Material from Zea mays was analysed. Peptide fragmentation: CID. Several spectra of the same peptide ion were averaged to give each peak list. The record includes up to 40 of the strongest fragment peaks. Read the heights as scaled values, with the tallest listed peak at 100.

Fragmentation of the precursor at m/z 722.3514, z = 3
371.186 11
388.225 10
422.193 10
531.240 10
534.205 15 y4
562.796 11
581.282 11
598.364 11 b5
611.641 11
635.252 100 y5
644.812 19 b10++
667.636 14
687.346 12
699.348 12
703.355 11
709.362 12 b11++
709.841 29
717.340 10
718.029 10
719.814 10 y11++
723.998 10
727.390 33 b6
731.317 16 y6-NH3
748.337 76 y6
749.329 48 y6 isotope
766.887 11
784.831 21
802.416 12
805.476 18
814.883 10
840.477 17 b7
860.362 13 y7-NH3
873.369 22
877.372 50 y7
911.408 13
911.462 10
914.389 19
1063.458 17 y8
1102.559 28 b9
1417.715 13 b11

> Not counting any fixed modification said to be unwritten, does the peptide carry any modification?
No, none.

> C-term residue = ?
Arginine, i.e. R.

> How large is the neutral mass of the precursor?
The value is 2164.032 Da, the product of (m/z − 1.00728) and 3.

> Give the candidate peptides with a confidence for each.
LKENLEIFDWELTDEDR
Est. probability: 99%